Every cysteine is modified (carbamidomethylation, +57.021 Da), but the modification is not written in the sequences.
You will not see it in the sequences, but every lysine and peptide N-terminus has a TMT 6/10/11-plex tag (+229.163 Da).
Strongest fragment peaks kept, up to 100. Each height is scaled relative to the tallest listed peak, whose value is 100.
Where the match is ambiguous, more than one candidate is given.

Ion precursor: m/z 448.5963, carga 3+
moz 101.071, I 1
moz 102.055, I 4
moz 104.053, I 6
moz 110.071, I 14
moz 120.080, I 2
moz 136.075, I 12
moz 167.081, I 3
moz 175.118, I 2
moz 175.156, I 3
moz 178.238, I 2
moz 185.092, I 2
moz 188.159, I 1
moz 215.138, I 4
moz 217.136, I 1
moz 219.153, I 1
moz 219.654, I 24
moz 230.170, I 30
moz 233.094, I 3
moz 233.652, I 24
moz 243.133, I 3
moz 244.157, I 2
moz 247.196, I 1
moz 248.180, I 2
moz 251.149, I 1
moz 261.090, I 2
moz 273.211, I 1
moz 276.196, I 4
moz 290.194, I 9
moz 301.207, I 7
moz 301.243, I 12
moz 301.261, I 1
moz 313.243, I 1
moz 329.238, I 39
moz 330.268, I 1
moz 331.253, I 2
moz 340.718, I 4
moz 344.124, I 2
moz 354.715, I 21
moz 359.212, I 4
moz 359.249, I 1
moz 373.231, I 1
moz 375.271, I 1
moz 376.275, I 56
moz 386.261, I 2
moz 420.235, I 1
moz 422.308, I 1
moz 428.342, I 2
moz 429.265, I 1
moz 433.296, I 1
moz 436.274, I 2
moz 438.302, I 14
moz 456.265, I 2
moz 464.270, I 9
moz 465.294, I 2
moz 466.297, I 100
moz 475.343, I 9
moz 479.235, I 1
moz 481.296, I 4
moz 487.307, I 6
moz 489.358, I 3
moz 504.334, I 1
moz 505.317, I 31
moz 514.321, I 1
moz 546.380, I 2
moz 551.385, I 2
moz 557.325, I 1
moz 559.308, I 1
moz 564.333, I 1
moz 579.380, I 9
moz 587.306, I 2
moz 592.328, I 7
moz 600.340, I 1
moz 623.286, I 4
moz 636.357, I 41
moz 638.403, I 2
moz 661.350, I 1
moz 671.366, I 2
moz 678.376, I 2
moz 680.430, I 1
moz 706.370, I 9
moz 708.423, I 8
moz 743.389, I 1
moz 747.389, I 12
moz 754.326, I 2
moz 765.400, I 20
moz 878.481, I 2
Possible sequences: {"VHLEMEK": 0.99}
Molecular formula: C54[13C]8H104N12[15N]2O16S; Calculated mass: 1342.7685 Da; Bond coverage: 6 of 6; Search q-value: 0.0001; Source protein: phytanoyl-CoA dioxygenase (PHYH, A0ABI7XLN2); Precursor neutral mass: 1342.767 Da; Order not fixed by the main ion series: none
Marked peaks: 466.30 = b2 | 376.28 = y1 | 636.36 = y3 | 329.24 = b1 | 505.32 = y2 | 230.17 = tag ion | 233.65 = b2++ | 354.72 = b4++ | 765.40 = y4 | 110.07 = H immonium | 438.30 = a2 | 747.39 = y4-H2O | 301.24 = a1 | 579.38 = b3 | 290.19 = b3++ | 708.42 = b4 | 487.31 = y2-H2O | 104.05 = M immonium | 102.06 = E immonium | 215.14 = internal LE-CO | 243.13 = internal LE | 233.09 = internal EM-CO | 878.48 = y5 | 261.09 = internal EM | 551.39 = a3 | 244.16 = y2-H2O++ | 680.43 = a4 | 359.25 = y1-NH3 | 251.15 = internal HL | 420.24 = b5++

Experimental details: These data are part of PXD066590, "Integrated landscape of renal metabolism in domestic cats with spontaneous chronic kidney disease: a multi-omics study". The sample was obtained from Felis catus. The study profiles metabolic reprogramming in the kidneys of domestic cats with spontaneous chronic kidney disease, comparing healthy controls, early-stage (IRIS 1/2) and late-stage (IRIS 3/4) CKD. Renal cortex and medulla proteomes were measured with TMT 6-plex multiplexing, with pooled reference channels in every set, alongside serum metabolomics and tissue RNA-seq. Sample details: material: kidney cortex. Proteins were cut into peptides with trypsin. The instrument was Orbitrap Fusion Lumos.